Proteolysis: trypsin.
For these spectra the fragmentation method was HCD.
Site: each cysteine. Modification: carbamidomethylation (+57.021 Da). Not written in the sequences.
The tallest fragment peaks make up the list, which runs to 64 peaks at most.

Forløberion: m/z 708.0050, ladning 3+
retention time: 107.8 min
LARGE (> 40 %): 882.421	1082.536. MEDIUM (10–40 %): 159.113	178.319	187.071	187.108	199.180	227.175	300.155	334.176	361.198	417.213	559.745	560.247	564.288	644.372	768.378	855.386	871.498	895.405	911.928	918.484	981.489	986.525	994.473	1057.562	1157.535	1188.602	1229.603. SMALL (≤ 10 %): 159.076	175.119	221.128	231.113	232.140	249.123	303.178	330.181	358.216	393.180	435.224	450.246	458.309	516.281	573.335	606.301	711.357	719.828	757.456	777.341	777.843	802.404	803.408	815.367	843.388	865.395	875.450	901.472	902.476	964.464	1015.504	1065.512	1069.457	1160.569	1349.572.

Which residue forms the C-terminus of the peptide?
Arginine (R).

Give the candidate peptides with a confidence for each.
GELIGVDGSHYVGQFSDWR
Assignment confidence: 0.99
Not ruled out: n/a

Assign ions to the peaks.
ion	m/z
a(2)+	159.076
y(1)+	175.119
b(2)+	187.071
b(3)+	300.155
y(2)+	361.198
y(12)++	719.828
y(13)++	777.341
y(13)++ 13C	777.843
y(15)++	855.386
y(7)+	895.405
y(16)++	911.928
y(8)+	994.473
y(9)+	1157.535
Likely co-fragmented peptide: SVFTVNGFNFAGR, charge 2, m/z 708.36; its peaks: b(2)+ 187.108, y(2)+ 232.140, y(3)+ 303.178, b(3)+ 334.176, b(4)+ 435.224, y(4)+ 450.246, y(5)+ 564.288, y(6)+ 711.357, y(7)+ 768.378, y(8)+ 882.421, y(9)+ 981.489, y(10)+ 1082.536, y(11)+ 1229.603